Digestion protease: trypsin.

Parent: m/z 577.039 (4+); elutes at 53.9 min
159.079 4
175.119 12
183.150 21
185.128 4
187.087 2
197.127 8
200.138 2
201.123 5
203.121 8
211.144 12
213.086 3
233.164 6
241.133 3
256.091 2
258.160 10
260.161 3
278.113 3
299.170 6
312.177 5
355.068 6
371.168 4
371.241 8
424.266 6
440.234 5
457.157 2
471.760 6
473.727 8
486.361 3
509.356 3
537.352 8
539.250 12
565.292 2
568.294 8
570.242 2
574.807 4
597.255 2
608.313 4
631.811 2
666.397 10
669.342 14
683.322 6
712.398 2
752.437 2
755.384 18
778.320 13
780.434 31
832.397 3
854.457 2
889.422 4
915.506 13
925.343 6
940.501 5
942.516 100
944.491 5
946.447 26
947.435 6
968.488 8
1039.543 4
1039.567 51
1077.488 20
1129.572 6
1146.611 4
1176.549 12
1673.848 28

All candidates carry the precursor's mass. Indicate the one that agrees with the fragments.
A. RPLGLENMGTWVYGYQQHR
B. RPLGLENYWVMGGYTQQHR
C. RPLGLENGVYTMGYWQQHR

B (RPLGLENYWVMGGYTQQHR). b and y ion matches: 9 for A, 18 for B and 8 for C.

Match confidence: 99%
Peak labels: 175.119 is y1 | 278.113 is int GGY | 312.177 is y2 | 424.266 is b4 | 440.234 is y3 | 473.727 is y8++ | 509.356 is a5 | 537.352 is b5 | 539.250 is y9++ | 565.292 is b9++ | 568.294 is y4 | 666.397 is b6 | 669.342 is y5 | 752.437 is a7 | 780.434 is b7 | 832.397 is y6 | 889.422 is y7 | 946.447 is y8 | 1077.488 is y9 | 1129.572 is b9 | 1176.549 is y10